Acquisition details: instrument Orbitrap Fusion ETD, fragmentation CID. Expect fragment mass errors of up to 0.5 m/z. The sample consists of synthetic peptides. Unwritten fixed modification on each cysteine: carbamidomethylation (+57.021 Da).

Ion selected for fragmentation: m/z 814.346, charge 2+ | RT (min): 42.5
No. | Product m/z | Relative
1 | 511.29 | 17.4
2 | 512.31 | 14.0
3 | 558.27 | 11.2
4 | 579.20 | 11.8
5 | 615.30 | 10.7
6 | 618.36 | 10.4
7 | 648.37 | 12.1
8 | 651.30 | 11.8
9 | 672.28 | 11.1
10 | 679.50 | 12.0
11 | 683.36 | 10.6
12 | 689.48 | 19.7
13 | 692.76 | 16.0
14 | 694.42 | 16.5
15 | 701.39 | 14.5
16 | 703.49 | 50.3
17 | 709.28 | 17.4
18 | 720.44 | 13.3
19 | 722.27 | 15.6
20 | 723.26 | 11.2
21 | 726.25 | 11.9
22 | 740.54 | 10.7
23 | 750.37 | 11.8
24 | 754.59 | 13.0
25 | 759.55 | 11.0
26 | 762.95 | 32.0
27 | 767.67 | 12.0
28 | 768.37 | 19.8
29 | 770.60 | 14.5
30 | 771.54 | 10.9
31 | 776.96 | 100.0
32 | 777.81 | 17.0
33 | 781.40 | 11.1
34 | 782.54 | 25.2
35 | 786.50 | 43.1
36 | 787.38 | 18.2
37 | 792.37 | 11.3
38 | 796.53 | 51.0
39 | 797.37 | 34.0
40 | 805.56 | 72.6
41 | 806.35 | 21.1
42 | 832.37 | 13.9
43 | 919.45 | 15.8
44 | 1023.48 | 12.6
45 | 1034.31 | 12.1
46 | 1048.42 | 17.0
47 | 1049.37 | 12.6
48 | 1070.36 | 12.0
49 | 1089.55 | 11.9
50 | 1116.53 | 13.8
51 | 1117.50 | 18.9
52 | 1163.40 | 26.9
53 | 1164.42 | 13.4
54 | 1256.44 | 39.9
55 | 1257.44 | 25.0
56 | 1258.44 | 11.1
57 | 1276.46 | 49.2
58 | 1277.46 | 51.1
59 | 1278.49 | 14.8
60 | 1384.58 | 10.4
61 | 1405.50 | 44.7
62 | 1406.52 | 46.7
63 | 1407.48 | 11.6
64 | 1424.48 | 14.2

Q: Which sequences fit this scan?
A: GWKWGGCSEDIEFG
Reliability: 99%

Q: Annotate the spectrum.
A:
y6	709.28
y10	1070.36
y11 +W	1256.44
y12 +K	1384.58
y12^2+	692.76
b4	558.27
b5 +G	615.30
b6 +G	672.28
b7 +C	832.37
b8 +S	919.45
b9 +E	1048.42
b10 +D	1163.40
b11 +I	1276.46
b12 +E	1405.50
b12^2+	703.49
b13^2+ or y13-H2O^2+	776.96
parent-H2O^2+	805.56
b9 iso1	1049.37
b10 iso1	1164.42
y11 iso1	1257.44
b12 iso1	1406.52

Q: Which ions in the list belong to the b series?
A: b4, b5, b6, b7, b8, b9, b10, b11 and b12.

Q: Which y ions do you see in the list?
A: y6, y10, y11 and y12.

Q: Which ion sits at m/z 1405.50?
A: For m/z 1405.50, the assignment is b12: the first 12 residues (GWKWGGCSEDIE), charge 1+.